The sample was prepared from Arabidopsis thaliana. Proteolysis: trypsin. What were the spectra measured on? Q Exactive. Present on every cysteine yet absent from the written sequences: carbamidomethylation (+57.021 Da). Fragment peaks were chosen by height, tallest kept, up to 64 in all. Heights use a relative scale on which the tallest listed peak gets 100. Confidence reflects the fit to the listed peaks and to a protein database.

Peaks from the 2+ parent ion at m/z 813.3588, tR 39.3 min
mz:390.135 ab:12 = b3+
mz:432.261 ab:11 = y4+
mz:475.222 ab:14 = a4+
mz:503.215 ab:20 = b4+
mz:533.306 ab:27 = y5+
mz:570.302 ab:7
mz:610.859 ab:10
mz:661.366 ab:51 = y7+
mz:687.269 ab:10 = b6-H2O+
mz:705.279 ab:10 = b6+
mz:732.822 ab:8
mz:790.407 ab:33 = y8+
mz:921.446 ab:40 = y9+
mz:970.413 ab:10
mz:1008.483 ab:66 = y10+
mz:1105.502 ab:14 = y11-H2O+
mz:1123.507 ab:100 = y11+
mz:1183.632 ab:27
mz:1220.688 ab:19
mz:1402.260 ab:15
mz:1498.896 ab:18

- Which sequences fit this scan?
  (pyro)-QDYIDSMEGATLSGR
Match probability: 0.99
Could also be: none close

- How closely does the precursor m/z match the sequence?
  Error in ppm: -0.5 (calculated m/z 813.3592).

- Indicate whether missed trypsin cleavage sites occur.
  No missed cleavages.

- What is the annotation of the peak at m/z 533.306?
  m/z 533.306, ion y5+, the last 5 residues (TLSGR), charge 1+.